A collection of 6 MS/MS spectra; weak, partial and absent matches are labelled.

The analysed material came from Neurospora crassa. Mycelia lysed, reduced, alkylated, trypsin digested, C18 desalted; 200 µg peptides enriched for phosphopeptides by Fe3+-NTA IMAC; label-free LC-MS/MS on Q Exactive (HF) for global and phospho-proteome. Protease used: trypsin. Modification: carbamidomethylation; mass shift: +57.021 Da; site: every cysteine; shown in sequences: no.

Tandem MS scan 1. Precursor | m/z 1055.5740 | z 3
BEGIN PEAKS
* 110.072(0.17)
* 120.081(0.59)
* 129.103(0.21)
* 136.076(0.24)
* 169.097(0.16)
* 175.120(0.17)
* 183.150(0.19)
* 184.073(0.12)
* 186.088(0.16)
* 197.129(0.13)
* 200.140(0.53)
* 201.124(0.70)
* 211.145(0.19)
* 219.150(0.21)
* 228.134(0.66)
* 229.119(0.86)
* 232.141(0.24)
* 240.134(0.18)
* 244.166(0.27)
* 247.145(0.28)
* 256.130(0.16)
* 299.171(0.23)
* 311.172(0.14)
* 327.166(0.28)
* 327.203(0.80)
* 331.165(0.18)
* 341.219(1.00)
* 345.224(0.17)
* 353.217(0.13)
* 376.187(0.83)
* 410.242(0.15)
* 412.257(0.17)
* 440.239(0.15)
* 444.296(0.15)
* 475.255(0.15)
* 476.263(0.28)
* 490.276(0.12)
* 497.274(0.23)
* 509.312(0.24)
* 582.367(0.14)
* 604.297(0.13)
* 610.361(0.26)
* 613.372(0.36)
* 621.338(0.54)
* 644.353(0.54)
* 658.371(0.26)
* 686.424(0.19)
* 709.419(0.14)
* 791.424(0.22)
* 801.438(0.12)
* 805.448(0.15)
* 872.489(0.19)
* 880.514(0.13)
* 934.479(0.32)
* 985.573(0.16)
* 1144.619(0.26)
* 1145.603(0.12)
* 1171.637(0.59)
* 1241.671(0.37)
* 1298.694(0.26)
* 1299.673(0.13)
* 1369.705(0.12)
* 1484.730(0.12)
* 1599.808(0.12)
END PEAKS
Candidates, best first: {"DIFVELPVNVHNSHLLTSFLHQIPAPPK as its M+2 isotope": "possible, 55%", "DIFVELPVN[+0.9840]VHNSHLLTSFLHQIPAPPK as its M+1 isotope": "unlikely, 15%", "DIFVELPVNVHN[+0.9840]SHLLTSFLHQIPAPPK as its M+1 isotope": "unlikely, 15%"}
The extra dalton could be deamidation or an isotope peak.
From protein: Eukaryotic translation initiation factor 3 subunit H (eif3h, Q7S9Y9)
Taxon: Neurospora crassa
Explained peaks for the leading candidate:
BEGIN PEAKS
* 110.072(0.17) [imm H]
* 120.081(0.59) [imm F]
* 129.103(0.21) [y1-H2O]
* 136.076(0.24) [?]
* 169.097(0.16) [?]
* 175.120(0.17) [?]
* 183.150(0.19) [?]
* 184.073(0.12) [?]
* 186.088(0.16) [?]
* 197.129(0.13) [?]
* 200.140(0.53) [?]
* 201.124(0.70) [a2]
* 211.145(0.19) [?]
* 219.150(0.21) [?]
* 228.134(0.66) [?]
* 229.119(0.86) [b2]
* 232.141(0.24) [?]
* 240.134(0.18) [?]
* 244.166(0.27) [y2]
* 247.145(0.28) [?]
* 256.130(0.16) [?]
* 299.171(0.23) [?]
* 311.172(0.14) [internal-PVN]
* 327.166(0.28) [?]
* 327.203(0.80) [?]
* 331.165(0.18) [?]
* 341.219(1.00) [y3]
* 345.224(0.17) [?]
* 353.217(0.13) [?]
* 376.187(0.83) [b3]
* 410.242(0.15) [internal-PVNV]
* 412.257(0.17) [y4]
* 440.239(0.15) [?]
* 444.296(0.15) [?]
* 475.255(0.15) [b4]
* 476.263(0.28) [internal-HQIP]
* 490.276(0.12) [?]
* 497.274(0.23) [?]
* 509.312(0.24) [y5]
* 582.367(0.14) [?]
* 604.297(0.13) [b5]
* 610.361(0.26) [?]
* 613.372(0.36) [?]
* 621.338(0.54) [?]
* 644.353(0.54) [?]
* 658.371(0.26) [?]
* 686.424(0.19) [?]
* 709.419(0.14) [?]
* 791.424(0.22) [?]
* 801.438(0.12) [?]
* 805.448(0.15) [?]
* 872.489(0.19) [?]
* 880.514(0.13) [?]
* 934.479(0.32) [?]
* 985.573(0.16) [?]
* 1144.619(0.26) [?]
* 1145.603(0.12) [?]
* 1171.637(0.59) [?]
* 1241.671(0.37) [?]
* 1298.694(0.26) [?]
* 1299.673(0.13) [?]
* 1369.705(0.12) [?]
* 1484.730(0.12) [?]
* 1599.808(0.12) [?]
END PEAKS

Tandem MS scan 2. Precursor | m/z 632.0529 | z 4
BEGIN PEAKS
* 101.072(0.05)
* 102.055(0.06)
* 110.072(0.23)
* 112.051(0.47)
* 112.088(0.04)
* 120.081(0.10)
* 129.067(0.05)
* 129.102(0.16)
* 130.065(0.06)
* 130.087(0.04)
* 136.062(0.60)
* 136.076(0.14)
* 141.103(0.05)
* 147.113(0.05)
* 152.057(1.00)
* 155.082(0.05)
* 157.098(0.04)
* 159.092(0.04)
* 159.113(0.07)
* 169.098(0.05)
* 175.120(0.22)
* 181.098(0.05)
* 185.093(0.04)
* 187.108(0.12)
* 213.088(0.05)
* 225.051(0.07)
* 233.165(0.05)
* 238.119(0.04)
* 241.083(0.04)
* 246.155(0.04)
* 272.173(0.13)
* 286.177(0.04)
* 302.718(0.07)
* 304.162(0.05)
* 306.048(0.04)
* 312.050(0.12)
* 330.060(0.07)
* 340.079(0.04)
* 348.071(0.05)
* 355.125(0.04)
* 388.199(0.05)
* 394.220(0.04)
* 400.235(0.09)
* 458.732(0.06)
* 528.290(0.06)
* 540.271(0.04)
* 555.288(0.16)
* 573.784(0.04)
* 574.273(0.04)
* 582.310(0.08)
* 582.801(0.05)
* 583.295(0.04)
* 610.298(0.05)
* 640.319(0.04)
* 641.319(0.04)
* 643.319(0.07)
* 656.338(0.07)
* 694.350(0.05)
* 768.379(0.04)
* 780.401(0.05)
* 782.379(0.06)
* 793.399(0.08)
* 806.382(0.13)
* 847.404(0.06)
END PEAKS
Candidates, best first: {"EENVRPGT[+79.9663]PPATTTTVHTPAPDR as its M+1 isotope": "possible, 40%", "EENVRPGTPPAT[+79.9663]TTTVHTPAPDR as its M+1 isotope": "unlikely, 5%", "EENVRPGTPPATT[+79.9663]TTVHTPAPDR as its M+1 isotope": "unlikely, 5%", "EENVRPGTPPATTTT[+79.9663]VHTPAPDR as its M+1 isotope": "unlikely, 5%"}
The site of the modification is ambiguous.
Explained peaks for the leading candidate:
BEGIN PEAKS
* 101.072(0.05) [?]
* 102.055(0.06) [a1]
* 110.072(0.23) [imm H]
* 112.051(0.47) [?]
* 112.088(0.04) [imm R-NH3]
* 120.081(0.10) [?]
* 129.067(0.05) [?]
* 129.102(0.16) [?]
* 130.065(0.06) [?]
* 130.087(0.04) [?]
* 136.062(0.60) [?]
* 136.076(0.14) [?]
* 141.103(0.05) [?]
* 147.113(0.05) [?]
* 152.057(1.00) [?]
* 155.082(0.05) [?]
* 157.098(0.04) [?]
* 159.092(0.04) [?]
* 159.113(0.07) [?]
* 169.098(0.05) [?]
* 175.120(0.22) [y1]
* 181.098(0.05) [?]
* 185.093(0.04) [?]
* 187.108(0.12) [?]
* 213.088(0.05) [?]
* 225.051(0.07) [?]
* 233.165(0.05) [?]
* 238.119(0.04) [?]
* 241.083(0.04) [b2-H2O]
* 246.155(0.04) [?]
* 272.173(0.13) [?]
* 286.177(0.04) [?]
* 302.718(0.07) [?]
* 304.162(0.05) [?]
* 306.048(0.04) [?]
* 312.050(0.12) [?]
* 330.060(0.07) [?]
* 340.079(0.04) [?]
* 348.071(0.05) [?]
* 355.125(0.04) [b3-H2O]
* 388.199(0.05) [y7-H2O++]
* 394.220(0.04) [?]
* 400.235(0.09) [?]
* 458.732(0.06) [?]
* 528.290(0.06) [?]
* 540.271(0.04) [?]
* 555.288(0.16) [y5]
* 573.784(0.04) [?]
* 574.273(0.04) [?]
* 582.310(0.08) [?]
* 582.801(0.05) [?]
* 583.295(0.04) [?]
* 610.298(0.05) [b5-H2O]
* 640.319(0.04) [y12-NH3++]
* 641.319(0.04) [?]
* 643.319(0.07) [?]
* 656.338(0.07) [y6]
* 694.350(0.05) [?]
* 768.379(0.04) [?]
* 780.401(0.05) [?]
* 782.379(0.06) [b7]
* 793.399(0.08) [y7]
* 806.382(0.13) [?]
* 847.404(0.06) [?]
END PEAKS

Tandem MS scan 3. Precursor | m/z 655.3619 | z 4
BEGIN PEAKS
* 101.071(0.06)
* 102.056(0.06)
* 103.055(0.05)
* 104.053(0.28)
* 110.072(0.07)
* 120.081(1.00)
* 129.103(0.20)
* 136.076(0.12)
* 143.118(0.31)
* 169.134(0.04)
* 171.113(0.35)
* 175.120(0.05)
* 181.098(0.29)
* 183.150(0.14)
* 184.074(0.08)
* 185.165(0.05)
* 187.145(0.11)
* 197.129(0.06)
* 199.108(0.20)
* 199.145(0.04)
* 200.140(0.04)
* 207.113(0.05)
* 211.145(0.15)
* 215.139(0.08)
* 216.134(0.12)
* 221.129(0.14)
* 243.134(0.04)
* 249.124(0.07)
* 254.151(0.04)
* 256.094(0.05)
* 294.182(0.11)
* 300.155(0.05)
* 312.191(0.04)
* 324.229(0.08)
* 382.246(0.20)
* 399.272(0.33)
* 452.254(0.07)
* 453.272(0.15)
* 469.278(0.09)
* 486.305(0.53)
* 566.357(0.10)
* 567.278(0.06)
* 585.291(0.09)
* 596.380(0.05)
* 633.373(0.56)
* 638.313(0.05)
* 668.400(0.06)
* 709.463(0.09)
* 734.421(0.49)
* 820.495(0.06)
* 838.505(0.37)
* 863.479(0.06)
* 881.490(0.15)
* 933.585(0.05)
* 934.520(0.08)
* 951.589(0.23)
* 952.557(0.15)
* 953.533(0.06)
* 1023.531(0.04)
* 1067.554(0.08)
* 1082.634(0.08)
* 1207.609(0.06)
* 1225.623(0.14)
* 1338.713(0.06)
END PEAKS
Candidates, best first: {"GLSKPLLELMPTLGTDAFTFSPIR[+14.0157]": "possible, 60%"}
Explained peaks:
BEGIN PEAKS
* 101.071(0.06) [?]
* 102.056(0.06) [imm E]
* 103.055(0.05) [?]
* 104.053(0.28) [imm M]
* 110.072(0.07) [?]
* 120.081(1.00) [imm F]
* 129.103(0.20) [?]
* 136.076(0.12) [?]
* 143.118(0.31) [a2]
* 169.134(0.04) [?]
* 171.113(0.35) [b2]
* 175.120(0.05) [?]
* 181.098(0.29) [internal-PT-H2O]
* 183.150(0.14) [internal-PL-CO]
* 184.074(0.08) [?]
* 185.165(0.05) [?]
* 187.145(0.11) [internal-TL-CO]
* 197.129(0.06) [internal-TL-H2O]
* 199.108(0.20) [internal-PT]
* 199.145(0.04) [?]
* 200.140(0.04) [y3++]
* 207.113(0.05) [?]
* 211.145(0.15) [internal-PL]
* 215.139(0.08) [internal-TL]
* 216.134(0.12) [internal-SK]
* 221.129(0.14) [internal-FT-CO]
* 243.134(0.04) [internal-LE]
* 249.124(0.07) [internal-FT]
* 254.151(0.04) [?]
* 256.094(0.05) [?]
* 294.182(0.11) [internal-PTL-H2O]
* 300.155(0.05) [?]
* 312.191(0.04) [internal-PTL]
* 324.229(0.08) [internal-PLL]
* 382.246(0.20) [y3-NH3]
* 399.272(0.33) [y3]
* 452.254(0.07) [?]
* 453.272(0.15) [internal-PLLE]
* 469.278(0.09) [y4-NH3]
* 486.305(0.53) [y4]
* 566.357(0.10) [internal-PLLEL]
* 567.278(0.06) [?]
* 585.291(0.09) [internal-PTLGTD]
* 596.380(0.05) [b6]
* 633.373(0.56) [y5]
* 638.313(0.05) [?]
* 668.400(0.06) [?]
* 709.463(0.09) [b7]
* 734.421(0.49) [y6]
* 820.495(0.06) [b8-H2O]
* 838.505(0.37) [b8]
* 863.479(0.06) [y7-H2O]
* 881.490(0.15) [y7]
* 933.585(0.05) [b9-H2O]
* 934.520(0.08) [y8-H2O]
* 951.589(0.23) [b9]
* 952.557(0.15) [?]
* 953.533(0.06) [?]
* 1023.531(0.04) [?]
* 1067.554(0.08) [y9]
* 1082.634(0.08) [b10]
* 1207.609(0.06) [y11-H2O]
* 1225.623(0.14) [y11]
* 1338.713(0.06) [y12]
END PEAKS

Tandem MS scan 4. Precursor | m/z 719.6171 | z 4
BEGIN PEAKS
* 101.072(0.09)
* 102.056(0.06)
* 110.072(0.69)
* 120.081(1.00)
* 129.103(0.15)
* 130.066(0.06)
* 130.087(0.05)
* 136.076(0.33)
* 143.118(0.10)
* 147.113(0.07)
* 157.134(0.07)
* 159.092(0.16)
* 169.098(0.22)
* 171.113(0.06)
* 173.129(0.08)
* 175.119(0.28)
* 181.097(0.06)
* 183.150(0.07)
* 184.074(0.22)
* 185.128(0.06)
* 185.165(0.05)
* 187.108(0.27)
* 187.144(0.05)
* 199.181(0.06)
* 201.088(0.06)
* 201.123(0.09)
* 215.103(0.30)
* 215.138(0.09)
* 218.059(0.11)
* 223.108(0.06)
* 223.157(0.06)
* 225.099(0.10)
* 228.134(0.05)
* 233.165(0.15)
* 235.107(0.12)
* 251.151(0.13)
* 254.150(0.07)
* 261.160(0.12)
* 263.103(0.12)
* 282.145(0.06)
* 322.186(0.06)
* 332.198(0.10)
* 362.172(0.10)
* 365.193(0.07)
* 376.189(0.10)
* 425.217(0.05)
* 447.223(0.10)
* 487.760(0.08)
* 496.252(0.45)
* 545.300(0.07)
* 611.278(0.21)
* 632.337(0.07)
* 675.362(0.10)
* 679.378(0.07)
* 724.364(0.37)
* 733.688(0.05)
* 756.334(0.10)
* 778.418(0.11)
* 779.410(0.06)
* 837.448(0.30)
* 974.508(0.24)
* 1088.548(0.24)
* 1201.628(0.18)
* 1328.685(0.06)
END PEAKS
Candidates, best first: {"VDFLALHSYGTDGPTVLNHLLDAYSR as its M+1 isotope": "probable, 90%"}
Mods: none
Chemical formula: C130H196N34O40
Intensity explained: 73%
From protein: Asl1-like glycosyl hydrolase catalytic domain-containing protein (NCU01720, Q1K4T9)
Taxon: Neurospora crassa
Explained peaks:
BEGIN PEAKS
* 101.072(0.09) [?]
* 102.056(0.06) [?]
* 110.072(0.69) [imm H]
* 120.081(1.00) [imm F]
* 129.103(0.15) [?]
* 130.066(0.06) [?]
* 130.087(0.05) [?]
* 136.076(0.33) [imm Y]
* 143.118(0.10) [?]
* 147.113(0.07) [?]
* 157.134(0.07) [internal-LA-CO]
* 159.092(0.16) [?]
* 169.098(0.22) [?]
* 171.113(0.06) [?]
* 173.129(0.08) [internal-TV-CO]
* 175.119(0.28) [y1]
* 181.097(0.06) [?]
* 183.150(0.07) [?]
* 184.074(0.22) [?]
* 185.128(0.06) [internal-LA]
* 185.165(0.05) [?]
* 187.108(0.27) [a2]
* 187.144(0.05) [?]
* 199.181(0.06) [?]
* 201.088(0.06) [?]
* 201.123(0.09) [internal-TV]
* 215.103(0.30) [b2]
* 215.138(0.09) [?]
* 218.059(0.11) [?]
* 223.108(0.06) [?]
* 223.157(0.06) [internal-LH-CO]
* 225.099(0.10) [internal-HS]
* 228.134(0.05) [internal-LN]
* 233.165(0.15) [internal-FL-CO]
* 235.107(0.12) [internal-AY]
* 251.151(0.13) [internal-LH]
* 254.150(0.07) [?]
* 261.160(0.12) [internal-FL]
* 263.103(0.12) [internal-DF]
* 282.145(0.06) [?]
* 322.186(0.06) [internal-ALH]
* 332.198(0.10) [internal-FLA]
* 362.172(0.10) [b3]
* 365.193(0.07) [internal-LNH]
* 376.189(0.10) [internal-DFL]
* 425.217(0.05) [y3]
* 447.223(0.10) [internal-DFLA]
* 487.760(0.08) [y8++]
* 496.252(0.45) [y4]
* 545.300(0.07) [?]
* 611.278(0.21) [y5]
* 632.337(0.07) [?]
* 675.362(0.10) [?]
* 679.378(0.07) [?]
* 724.364(0.37) [y6]
* 733.688(0.05) [?]
* 756.334(0.10) [?]
* 778.418(0.11) [y14++]
* 779.410(0.06) [?]
* 837.448(0.30) [y7]
* 974.508(0.24) [y8]
* 1088.548(0.24) [y9]
* 1201.628(0.18) [y10]
* 1328.685(0.06) [?]
END PEAKS

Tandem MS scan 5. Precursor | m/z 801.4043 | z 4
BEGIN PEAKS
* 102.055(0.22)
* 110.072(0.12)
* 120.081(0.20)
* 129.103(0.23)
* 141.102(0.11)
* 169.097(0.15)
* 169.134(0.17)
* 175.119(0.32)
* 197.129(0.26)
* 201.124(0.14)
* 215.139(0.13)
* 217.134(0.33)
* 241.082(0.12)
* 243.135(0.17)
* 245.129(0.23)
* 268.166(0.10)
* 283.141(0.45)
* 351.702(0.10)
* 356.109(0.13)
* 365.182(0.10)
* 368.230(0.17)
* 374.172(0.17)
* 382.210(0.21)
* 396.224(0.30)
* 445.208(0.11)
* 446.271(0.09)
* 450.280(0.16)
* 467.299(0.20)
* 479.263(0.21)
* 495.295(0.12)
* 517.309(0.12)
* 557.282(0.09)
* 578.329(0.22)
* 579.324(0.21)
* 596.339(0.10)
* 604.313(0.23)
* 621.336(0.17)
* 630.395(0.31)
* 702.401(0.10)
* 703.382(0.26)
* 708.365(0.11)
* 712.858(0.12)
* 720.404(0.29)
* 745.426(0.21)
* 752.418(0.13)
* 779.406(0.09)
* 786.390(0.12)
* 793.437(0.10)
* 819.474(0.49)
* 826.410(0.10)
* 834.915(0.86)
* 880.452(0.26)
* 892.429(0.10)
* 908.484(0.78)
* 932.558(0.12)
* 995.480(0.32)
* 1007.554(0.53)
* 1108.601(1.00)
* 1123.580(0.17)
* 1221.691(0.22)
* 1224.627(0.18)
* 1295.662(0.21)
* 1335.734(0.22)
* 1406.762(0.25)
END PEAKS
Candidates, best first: {"QLLHEVVIEEDLDPFEATKDTAEEFKR as its M+1 isotope": "confident, 99%"}
Mods: none
Chemical formula: C142H221N35O49
Intensity explained: 49%
From protein: Fatty acid synthase subunit alpha (cel-1, V5IMT9)
Taxon: Neurospora crassa
Explained peaks:
BEGIN PEAKS
* 102.055(0.22) [imm E]
* 110.072(0.12) [imm H]
* 120.081(0.20) [imm F]
* 129.103(0.23) [?]
* 141.102(0.11) [?]
* 169.097(0.15) [?]
* 169.134(0.17) [?]
* 175.119(0.32) [y1]
* 197.129(0.26) [?]
* 201.124(0.14) [?]
* 215.139(0.13) [internal-IE-CO]
* 217.134(0.33) [y3-NH3++]
* 241.082(0.12) [?]
* 243.135(0.17) [internal-IE]
* 245.129(0.23) [internal-PF]
* 268.166(0.10) [?]
* 283.141(0.45) [?]
* 351.702(0.10) [b6-H2O++]
* 356.109(0.13) [?]
* 365.182(0.10) [?]
* 368.230(0.17) [?]
* 374.172(0.17) [internal-PFE]
* 382.210(0.21) [?]
* 396.224(0.30) [?]
* 445.208(0.11) [internal-PFEA]
* 446.271(0.09) [?]
* 450.280(0.16) [y3]
* 467.299(0.20) [?]
* 479.263(0.21) [internal-LHEV]
* 495.295(0.12) [?]
* 517.309(0.12) [?]
* 557.282(0.09) [?]
* 578.329(0.22) [?]
* 579.324(0.21) [y4]
* 596.339(0.10) [?]
* 604.313(0.23) [b5-NH3]
* 621.336(0.17) [b5]
* 630.395(0.31) [?]
* 702.401(0.10) [b6-H2O]
* 703.382(0.26) [b6-NH3]
* 708.365(0.11) [y5]
* 712.858(0.12) [y12++]
* 720.404(0.29) [b6]
* 745.426(0.21) [?]
* 752.418(0.13) [?]
* 779.406(0.09) [y6]
* 786.390(0.12) [y13++]
* 793.437(0.10) [?]
* 819.474(0.49) [b7]
* 826.410(0.10) [y14-NH3++]
* 834.915(0.86) [y14++]
* 880.452(0.26) [y7]
* 892.429(0.10) [y15++]
* 908.484(0.78) [?]
* 932.558(0.12) [b8]
* 995.480(0.32) [y8]
* 1007.554(0.53) [?]
* 1108.601(1.00) [?]
* 1123.580(0.17) [y9]
* 1221.691(0.22) [?]
* 1224.627(0.18) [y10]
* 1295.662(0.21) [y11]
* 1335.734(0.22) [?]
* 1406.762(0.25) [?]
END PEAKS

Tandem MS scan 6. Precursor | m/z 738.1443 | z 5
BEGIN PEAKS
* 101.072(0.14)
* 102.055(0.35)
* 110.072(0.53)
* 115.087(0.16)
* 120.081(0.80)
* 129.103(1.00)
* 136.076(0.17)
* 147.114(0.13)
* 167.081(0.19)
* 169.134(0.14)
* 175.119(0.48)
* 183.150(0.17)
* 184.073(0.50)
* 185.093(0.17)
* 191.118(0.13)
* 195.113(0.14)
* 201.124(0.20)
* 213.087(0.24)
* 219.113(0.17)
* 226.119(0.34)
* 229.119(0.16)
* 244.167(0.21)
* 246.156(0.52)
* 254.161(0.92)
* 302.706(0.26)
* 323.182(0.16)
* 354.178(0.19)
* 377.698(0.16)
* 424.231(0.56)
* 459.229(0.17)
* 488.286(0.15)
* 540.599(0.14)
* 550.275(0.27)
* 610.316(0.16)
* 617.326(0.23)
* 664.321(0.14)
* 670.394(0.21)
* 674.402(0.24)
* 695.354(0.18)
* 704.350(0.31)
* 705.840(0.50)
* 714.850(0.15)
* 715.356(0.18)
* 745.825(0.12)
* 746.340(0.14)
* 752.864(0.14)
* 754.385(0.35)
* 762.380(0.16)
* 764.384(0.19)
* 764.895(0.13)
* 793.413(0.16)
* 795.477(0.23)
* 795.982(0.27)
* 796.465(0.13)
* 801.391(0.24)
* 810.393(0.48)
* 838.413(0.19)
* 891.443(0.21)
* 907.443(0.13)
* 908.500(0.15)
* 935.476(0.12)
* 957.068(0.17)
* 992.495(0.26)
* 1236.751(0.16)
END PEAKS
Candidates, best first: {"RPS[+79.9663]TPGGRPIPMTVVEET[+79.9663]PDSTGAVTHHEIEAR as its M+2 isotope": "possible, 50%", "RPST[+79.9663]PGGRPIPMTVVEET[+79.9663]PDSTGAVTHHEIEAR as its M+2 isotope": "unlikely, 30%", "RPS[+79.9663]TPGGRPIPMTVVEETPDS[+79.9663]TGAVTHHEIEAR as its M+2 isotope": "unlikely, 5%"}
The site of the modification is ambiguous.
From protein: Uncharacterized protein (NCU02809, Q7SEK5)
Taxon: Neurospora crassa
Explained peaks for the leading candidate:
BEGIN PEAKS
* 101.072(0.14) [?]
* 102.055(0.35) [imm E]
* 110.072(0.53) [imm H]
* 115.087(0.16) [?]
* 120.081(0.80) [?]
* 129.103(1.00) [?]
* 136.076(0.17) [?]
* 147.114(0.13) [?]
* 167.081(0.19) [?]
* 169.134(0.14) [?]
* 175.119(0.48) [y1]
* 183.150(0.17) [?]
* 184.073(0.50) [?]
* 185.093(0.17) [internal-PD-CO]
* 191.118(0.13) [?]
* 195.113(0.14) [?]
* 201.124(0.20) [internal-TV]
* 213.087(0.24) [internal-PD]
* 219.113(0.17) [?]
* 226.119(0.34) [?]
* 229.119(0.16) [internal-VE]
* 244.167(0.21) [?]
* 246.156(0.52) [y2]
* 254.161(0.92) [b2]
* 302.706(0.26) [?]
* 323.182(0.16) [b3-H3PO4]
* 354.178(0.19) [?]
* 377.698(0.16) [y6++]
* 424.231(0.56) [b4-H3PO4]
* 459.229(0.17) [?]
* 488.286(0.15) [y4]
* 540.599(0.14) [y15+++]
* 550.275(0.27) [b10++]
* 610.316(0.16) [y11++]
* 617.326(0.23) [y5]
* 664.321(0.14) [b12++]
* 670.394(0.21) [?]
* 674.402(0.24) [?]
* 695.354(0.18) [y13-H2O++]
* 704.350(0.31) [y13++]
* 705.840(0.50) [b13-H2O++]
* 714.850(0.15) [b13++]
* 715.356(0.18) [b13++ isotope]
* 745.825(0.12) [?]
* 746.340(0.14) [?]
* 752.864(0.14) [y14-H2O++]
* 754.385(0.35) [y6]
* 762.380(0.16) [?]
* 764.384(0.19) [b14++]
* 764.895(0.13) [?]
* 793.413(0.16) [?]
* 795.477(0.23) [?]
* 795.982(0.27) [?]
* 796.465(0.13) [?]
* 801.391(0.24) [y15-H2O++]
* 810.393(0.48) [y15++]
* 838.413(0.19) [?]
* 891.443(0.21) [y7]
* 907.443(0.13) [?]
* 908.500(0.15) [?]
* 935.476(0.12) [?]
* 957.068(0.17) [?]
* 992.495(0.26) [y8]
* 1236.751(0.16) [?]
END PEAKS